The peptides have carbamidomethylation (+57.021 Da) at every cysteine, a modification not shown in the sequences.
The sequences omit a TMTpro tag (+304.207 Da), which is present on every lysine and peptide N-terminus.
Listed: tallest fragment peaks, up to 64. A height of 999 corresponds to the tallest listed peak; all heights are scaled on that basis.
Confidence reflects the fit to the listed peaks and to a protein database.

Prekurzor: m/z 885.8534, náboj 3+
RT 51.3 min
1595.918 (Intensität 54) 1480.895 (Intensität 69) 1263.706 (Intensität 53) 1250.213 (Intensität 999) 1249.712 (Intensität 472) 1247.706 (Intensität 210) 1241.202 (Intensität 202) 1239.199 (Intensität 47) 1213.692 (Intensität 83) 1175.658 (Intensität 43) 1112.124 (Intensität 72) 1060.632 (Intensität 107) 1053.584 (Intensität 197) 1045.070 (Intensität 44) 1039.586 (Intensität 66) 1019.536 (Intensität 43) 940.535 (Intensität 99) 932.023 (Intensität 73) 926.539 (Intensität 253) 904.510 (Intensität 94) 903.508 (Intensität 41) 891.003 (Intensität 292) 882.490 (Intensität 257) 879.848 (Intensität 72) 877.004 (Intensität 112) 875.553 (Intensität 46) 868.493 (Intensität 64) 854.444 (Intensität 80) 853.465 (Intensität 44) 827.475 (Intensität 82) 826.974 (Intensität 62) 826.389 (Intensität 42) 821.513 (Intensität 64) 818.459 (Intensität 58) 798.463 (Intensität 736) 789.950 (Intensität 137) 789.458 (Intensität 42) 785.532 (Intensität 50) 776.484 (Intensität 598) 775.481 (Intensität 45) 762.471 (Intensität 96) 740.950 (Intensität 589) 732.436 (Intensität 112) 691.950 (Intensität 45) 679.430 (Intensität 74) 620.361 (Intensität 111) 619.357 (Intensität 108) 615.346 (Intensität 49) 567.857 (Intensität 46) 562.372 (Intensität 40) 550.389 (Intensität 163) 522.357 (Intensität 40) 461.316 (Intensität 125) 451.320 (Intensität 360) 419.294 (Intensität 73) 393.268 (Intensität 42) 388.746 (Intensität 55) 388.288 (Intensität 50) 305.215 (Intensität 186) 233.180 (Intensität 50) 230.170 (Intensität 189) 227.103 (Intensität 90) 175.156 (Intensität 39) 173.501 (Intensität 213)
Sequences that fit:
- RPLRPQVITDDGQVPEVK, 0.99
PTMs: only the fixed ones
Calculated mass: 2654.5365 Da
Share of listed intensity explained: 53%
Backbone bonds with an ion: 9 of 17
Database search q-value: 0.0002
Annotation:
227.103	internal PE
305.215	intact tag
388.746	y4^2
451.320	y1
461.316	b1
550.389	y2
567.857	b7-NH3^2
679.430	y3
732.436	b10-NH3^2
740.950	b10^2
776.484	y4
789.458	b11-H2O^2
789.950	b11-NH3^2
798.463	b11^2
818.459	b12-NH3^2
826.974	b12^2
827.475	b12^2+i
875.553	y5
879.848	precursor-H2O^3
882.490	b13-NH3^2
891.003	b13^2
932.023	b14-NH3^2
940.535	b14^2
1045.070	b16-NH3^2
1053.584	b16^2
1060.632	y7
1175.658	y8
1480.895	b10
1595.918	b11

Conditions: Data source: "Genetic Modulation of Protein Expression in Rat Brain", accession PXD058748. Source species: Rattus norvegicus. Experimental condition: material: whole brain. The digestion used trypsin. The mass spectrometer used was Orbitrap Fusion, with HCD as the fragmentation method.